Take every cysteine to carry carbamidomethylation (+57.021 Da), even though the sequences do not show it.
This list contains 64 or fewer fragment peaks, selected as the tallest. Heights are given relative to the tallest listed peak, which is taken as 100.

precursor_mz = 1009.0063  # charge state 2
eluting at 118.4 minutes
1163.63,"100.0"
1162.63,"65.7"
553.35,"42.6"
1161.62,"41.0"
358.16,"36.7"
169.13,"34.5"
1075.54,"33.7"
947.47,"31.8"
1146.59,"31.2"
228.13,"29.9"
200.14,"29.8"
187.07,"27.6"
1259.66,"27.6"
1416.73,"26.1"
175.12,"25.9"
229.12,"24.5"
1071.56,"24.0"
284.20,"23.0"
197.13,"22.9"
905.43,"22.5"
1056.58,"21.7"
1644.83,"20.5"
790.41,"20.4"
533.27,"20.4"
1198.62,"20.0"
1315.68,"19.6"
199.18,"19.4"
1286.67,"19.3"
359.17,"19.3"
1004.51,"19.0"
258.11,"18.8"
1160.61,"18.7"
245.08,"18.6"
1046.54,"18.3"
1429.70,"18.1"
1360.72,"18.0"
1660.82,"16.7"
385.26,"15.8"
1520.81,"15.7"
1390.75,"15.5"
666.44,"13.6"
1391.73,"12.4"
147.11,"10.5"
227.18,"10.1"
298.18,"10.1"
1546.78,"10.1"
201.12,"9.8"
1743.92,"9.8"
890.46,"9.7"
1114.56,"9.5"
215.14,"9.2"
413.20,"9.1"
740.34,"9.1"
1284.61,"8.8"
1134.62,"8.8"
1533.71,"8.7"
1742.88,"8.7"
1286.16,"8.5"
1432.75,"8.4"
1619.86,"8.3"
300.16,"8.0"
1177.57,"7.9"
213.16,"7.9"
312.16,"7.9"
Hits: {"LDEIDATLAAVDGSIEAWK": "99%"}
Matched intensity: 24%
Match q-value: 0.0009
Source protein: Uncharacterized protein (EHO51_17780, A0A3G8M8U9)
Protein positions: 18-36
Neutral mass: 2015.998 Da
Residues whose order the peaks leave open: L1-D2, D5-A6, S14-I15, E16-W18
Peak assignments: 147.11 = y1; 201.12 = a2; 229.12 = b2; 300.16 = int. IDA; 358.16 = b3; 533.27 = y4; 740.34 = b7-H2O; 790.41 = y7; 905.43 = y8; 1004.51 = y9; 1075.54 = y10; 1146.59 = y11; 1259.66 = y12; 1284.61 = b13; 1360.72 = y13; 1546.78 = y15

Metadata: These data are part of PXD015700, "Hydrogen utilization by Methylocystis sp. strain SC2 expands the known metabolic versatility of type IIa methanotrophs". The sample was obtained from Methylocystis hydrogenophila. The sample: strain: SC2; material: cells. The digesting enzyme was trypsin. Measured on Q Exactive.